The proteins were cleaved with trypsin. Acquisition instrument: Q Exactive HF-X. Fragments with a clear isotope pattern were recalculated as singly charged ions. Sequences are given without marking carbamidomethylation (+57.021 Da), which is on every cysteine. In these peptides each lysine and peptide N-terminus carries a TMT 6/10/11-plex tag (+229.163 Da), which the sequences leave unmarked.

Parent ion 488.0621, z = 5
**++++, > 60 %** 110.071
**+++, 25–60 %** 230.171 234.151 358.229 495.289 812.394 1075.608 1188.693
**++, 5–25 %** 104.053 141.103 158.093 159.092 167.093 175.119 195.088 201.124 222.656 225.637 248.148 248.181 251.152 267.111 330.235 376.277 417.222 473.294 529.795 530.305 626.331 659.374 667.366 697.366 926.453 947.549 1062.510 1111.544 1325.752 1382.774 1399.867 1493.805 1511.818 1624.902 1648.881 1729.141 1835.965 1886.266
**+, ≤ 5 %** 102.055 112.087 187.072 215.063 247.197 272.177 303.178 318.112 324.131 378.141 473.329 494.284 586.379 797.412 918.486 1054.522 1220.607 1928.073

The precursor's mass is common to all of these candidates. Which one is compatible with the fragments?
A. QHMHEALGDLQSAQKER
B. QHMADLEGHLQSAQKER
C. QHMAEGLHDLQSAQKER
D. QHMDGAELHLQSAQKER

B, namely QHMADLEGHLQSAQKER.

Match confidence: secure, 99%
Fragment annotation:
110.071	imm(H)
495.289	b2
812.394	b5
230.171	whole tag
1188.693	y8
358.229	b1
1075.608	y7
1382.774	y10
175.119	y1
104.053	imm(M)
947.549	y6
248.148	b2²⁺
1511.818	y11
1325.752	y9
330.235	a1
626.331	b3
167.093	int(GH-CO)
529.795	y7-NH3²⁺
195.088	int(GH)
1111.544	b8
1493.805	y11-H2O
158.093	y1-NH3
697.366	b4
1624.902	y12
251.152	int(HL)
324.131	int(EGH)
1054.522	b7
318.112	int(MAD)
112.087	imm(R-NH3)
187.072	int(AD)
102.055	imm(E)